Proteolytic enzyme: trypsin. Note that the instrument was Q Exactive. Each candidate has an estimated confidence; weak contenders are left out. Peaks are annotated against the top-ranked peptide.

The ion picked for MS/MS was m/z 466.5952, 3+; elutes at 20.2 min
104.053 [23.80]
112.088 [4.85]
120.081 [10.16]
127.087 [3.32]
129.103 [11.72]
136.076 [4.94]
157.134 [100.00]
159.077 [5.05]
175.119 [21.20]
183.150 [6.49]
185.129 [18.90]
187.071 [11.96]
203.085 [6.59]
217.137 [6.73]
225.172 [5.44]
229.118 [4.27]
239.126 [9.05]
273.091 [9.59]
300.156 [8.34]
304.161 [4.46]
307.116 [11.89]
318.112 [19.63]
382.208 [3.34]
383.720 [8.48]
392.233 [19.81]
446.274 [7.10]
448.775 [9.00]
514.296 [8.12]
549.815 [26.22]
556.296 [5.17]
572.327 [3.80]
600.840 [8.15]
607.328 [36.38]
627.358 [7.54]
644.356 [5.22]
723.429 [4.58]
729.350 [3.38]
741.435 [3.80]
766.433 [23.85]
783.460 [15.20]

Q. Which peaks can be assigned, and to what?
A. 104.053 is immonium M; 112.088 is immonium R-NH3; 157.134 is a2; 159.077 is internal DA-CO; 175.119 is y1; 185.129 is b2; 187.071 is internal DA; 203.085 is internal AM; 229.118 is internal ID; 300.156 is b3; 318.112 is internal DAM; 383.720 is y7-NH3++; 392.233 is y7++; 448.775 is y8++; 514.296 is y9++; 549.815 is y10++; 556.296 is y5-NH3; 607.328 is y11++; 766.433 is y7-NH3; 783.460 is y7

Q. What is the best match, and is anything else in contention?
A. AIDAMIPIGRGQR, 0.99

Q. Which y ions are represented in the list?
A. y1, y7, y8, y9, y10 and y11.

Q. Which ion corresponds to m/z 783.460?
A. m/z 783.460 is labelled y7, which refers to the last 7 residues (PIGRGQR), charge 1+.

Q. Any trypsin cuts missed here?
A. Uncut after R10; total 1.

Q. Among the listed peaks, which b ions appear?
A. b2 and b3.